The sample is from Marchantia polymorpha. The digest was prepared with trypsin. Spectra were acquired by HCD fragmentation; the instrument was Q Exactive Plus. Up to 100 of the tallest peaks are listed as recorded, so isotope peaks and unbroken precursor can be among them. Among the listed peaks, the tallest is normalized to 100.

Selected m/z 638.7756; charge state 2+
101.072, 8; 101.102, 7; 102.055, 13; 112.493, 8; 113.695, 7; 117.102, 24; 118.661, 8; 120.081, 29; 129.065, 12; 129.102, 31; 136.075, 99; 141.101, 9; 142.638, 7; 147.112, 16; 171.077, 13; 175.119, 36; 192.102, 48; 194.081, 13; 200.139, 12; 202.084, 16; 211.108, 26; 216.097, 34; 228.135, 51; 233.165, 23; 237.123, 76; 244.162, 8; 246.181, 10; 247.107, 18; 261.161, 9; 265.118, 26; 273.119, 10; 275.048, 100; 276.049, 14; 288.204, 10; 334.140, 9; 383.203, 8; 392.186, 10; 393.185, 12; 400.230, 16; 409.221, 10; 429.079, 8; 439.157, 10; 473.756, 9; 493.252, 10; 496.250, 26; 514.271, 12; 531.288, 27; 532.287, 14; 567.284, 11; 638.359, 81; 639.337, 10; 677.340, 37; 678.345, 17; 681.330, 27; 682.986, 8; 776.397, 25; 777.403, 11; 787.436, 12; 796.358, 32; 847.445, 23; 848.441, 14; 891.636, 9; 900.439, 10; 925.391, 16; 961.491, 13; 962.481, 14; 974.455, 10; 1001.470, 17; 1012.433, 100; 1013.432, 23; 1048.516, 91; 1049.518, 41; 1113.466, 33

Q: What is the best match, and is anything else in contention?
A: YTSEDNASFSR 99%

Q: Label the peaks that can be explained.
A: 102.055 [imm(E)], 120.081 [imm(F)], 136.075 [imm(Y)], 175.119 [y1], 237.123 [a2], 247.107 [b2-H2O], 265.118 [b2], 273.119 [int. NAS], 334.140 [b3-H2O], 392.186 [y3-NH3], 409.221 [y3], 496.250 [y4], 567.284 [y5], 681.330 [y6], 796.358 [y7], 925.391 [y8], 1012.433 [y9], 1013.432 [y9 M+1], 1113.466 [y10]

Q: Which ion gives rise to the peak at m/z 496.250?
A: The annotation at m/z 496.250 is y4, which stands for the last 4 residues (SFSR), charge 1+.

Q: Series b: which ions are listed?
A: b2.